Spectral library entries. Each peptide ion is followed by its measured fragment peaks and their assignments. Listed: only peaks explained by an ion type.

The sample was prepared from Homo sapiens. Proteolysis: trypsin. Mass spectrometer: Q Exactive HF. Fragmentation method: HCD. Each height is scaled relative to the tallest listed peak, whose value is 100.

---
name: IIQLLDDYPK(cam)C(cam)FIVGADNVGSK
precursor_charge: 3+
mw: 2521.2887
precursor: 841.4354
productMz: [199.181,214.155,227.176,229.118,234.145,242.150,283.177,291.167,338.208,344.145,355.234,390.235,443.205,468.319,504.278,590.276,619.305,690.345,703.357,726.373,730.341,747.363,774.896,802.428,829.411,846.432,856.425,913.938,959.518,971.455,971.953,1027.998,1084.541,1106.585,1140.060,1266.615,1451.730,1548.785]
height: [75.4,17.7,38.0,6.2,8.9,32.6,30.1,39.0,7.5,17.7,90.5,16.3,11.0,21.0,29.8,8.1,16.1,16.7,21.6,8.8,11.2,100.0,58.9,14.6,5.7,77.5,22.5,8.0,31.2,8.3,18.7,19.4,13.0,25.2,13.1,32.4,8.6,36.7]
assignment: ["a2","int. IQ-28","b2","int. LD","y2","int. IQ","int. PK(cam)","y3","b3-17","int. LDD","b3","y4","int. PK(cam)C(cam)","b4","y5","int. PK(cam)C(cam)F","y6","y7","int. PK(cam)C(cam)FI","y13^2","y8-17","y8","y14^2","int. PK(cam)C(cam)FIV","y9-17","y9","y15^2","y16^2","y10","y17^2","y17^2 13C","y18^2","y19^2","y11","y20-17^2","y12","y13","y14"]
ID confidence: 90%